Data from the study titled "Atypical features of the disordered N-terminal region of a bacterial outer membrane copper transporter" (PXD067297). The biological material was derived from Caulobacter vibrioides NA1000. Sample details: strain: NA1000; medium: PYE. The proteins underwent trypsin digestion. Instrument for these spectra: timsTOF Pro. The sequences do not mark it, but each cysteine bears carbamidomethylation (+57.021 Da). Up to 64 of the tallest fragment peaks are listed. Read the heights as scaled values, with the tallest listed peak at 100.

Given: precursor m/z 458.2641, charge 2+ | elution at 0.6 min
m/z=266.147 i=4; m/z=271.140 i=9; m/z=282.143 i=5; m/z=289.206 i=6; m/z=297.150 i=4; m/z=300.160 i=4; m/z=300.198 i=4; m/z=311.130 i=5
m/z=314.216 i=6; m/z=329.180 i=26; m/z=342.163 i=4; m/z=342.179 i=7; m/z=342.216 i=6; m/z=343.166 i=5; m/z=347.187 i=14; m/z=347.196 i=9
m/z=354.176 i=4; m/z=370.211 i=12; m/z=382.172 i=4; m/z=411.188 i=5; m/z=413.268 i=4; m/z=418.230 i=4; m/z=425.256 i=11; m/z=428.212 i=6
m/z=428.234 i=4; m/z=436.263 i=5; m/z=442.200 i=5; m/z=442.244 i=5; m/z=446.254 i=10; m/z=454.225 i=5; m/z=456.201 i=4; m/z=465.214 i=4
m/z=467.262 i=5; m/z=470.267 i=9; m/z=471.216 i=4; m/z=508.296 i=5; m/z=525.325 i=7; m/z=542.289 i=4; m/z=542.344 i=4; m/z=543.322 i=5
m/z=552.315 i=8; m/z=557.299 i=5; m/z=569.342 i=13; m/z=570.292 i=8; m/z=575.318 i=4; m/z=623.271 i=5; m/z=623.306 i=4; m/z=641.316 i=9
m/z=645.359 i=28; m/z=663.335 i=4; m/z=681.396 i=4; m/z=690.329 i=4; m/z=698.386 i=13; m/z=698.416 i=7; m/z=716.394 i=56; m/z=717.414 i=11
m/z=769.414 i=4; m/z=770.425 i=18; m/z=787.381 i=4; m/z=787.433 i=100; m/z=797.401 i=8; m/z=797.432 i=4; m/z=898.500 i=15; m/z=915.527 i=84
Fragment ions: y(3) +EAK at 347.196, y(4) +V at 446.254, y(6) +AQ at 645.359, y(7) +A at 716.394, y(8) +A at 787.433, b(4) at 342.216, b(5) +Q at 470.267, b(6) +V at 569.342, b(7) +E at 698.386, b(8) +A at 769.414, y(3)-H2O at 329.180, y(5)-NH3 at 557.299, b(6)-NH3 at 552.315, parent at 915.527, int(AAQ) at 271.140, int(AAAQ) at 342.179, int(AAQV) at 370.211, int(AQVE) at 428.212
Shortlist:
- KAAAQVEAK [0.99]
Mods: none | Theoretical neutral mass: 914.5185 Da | Error: -5.3 ppm | From protein: DUF1993 domain-containing protein (CCNA_03769, A0A0H3CD32) | Residues: 26-34 | Taxon: Caulobacter vibrioides | Order taken from the database: none